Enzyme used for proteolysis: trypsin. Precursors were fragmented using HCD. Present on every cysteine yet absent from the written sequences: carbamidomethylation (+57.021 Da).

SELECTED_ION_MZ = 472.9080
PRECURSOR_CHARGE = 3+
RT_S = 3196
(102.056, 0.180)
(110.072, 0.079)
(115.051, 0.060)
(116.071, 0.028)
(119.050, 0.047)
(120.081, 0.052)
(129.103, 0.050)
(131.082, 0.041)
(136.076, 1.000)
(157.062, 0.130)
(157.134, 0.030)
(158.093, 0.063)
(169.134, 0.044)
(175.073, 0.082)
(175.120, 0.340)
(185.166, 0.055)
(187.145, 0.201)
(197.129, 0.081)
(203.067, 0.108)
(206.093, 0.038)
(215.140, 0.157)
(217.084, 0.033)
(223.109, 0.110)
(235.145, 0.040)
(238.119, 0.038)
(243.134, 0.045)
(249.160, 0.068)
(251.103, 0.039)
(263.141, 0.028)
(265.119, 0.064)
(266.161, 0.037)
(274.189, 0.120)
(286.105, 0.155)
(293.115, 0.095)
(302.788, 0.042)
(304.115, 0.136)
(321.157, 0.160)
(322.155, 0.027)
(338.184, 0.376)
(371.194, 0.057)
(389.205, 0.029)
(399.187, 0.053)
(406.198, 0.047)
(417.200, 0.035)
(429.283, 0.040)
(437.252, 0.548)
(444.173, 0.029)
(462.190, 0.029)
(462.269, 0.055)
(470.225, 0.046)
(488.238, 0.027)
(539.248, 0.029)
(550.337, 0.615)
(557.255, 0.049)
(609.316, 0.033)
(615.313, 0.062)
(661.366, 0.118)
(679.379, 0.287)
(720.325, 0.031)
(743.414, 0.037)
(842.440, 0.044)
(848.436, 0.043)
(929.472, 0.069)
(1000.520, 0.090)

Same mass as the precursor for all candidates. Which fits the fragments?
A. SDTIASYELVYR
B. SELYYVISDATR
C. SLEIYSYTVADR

A (SDTIASYELVYR).

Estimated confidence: very high, 99%
Fragment assignments: 175.120 -> y1; 338.184 -> y2; 437.252 -> y3; 550.337 -> y4; 679.379 -> y5; 842.440 -> y6; 929.472 -> y7; 1000.520 -> y8; 203.067 -> b2; 304.115 -> b3; 417.200 -> b4; 488.238 -> b5; 158.093 -> y1-NH3; 321.157 -> y2-NH3; 661.366 -> y5-H2O; 286.105 -> b3-H2O; 399.187 -> b4-H2O; 470.225 -> b5-H2O; 557.255 -> b6-H2O; 720.325 -> b7-H2O; 175.073 -> a2; 389.205 -> a4; 187.145 -> int TI-CO; 197.129 -> int TI-H2O; 215.140 -> int TI; 217.084 -> int DT; 223.109 -> int SY-CO; 235.145 -> int VY-CO; 243.134 -> int EL; 251.103 -> int SY; 263.141 -> int VY; 265.119 -> int YE-CO; 293.115 -> int YE; 406.198 -> int YEL; 102.056 -> imm. E; 136.076 -> imm. Y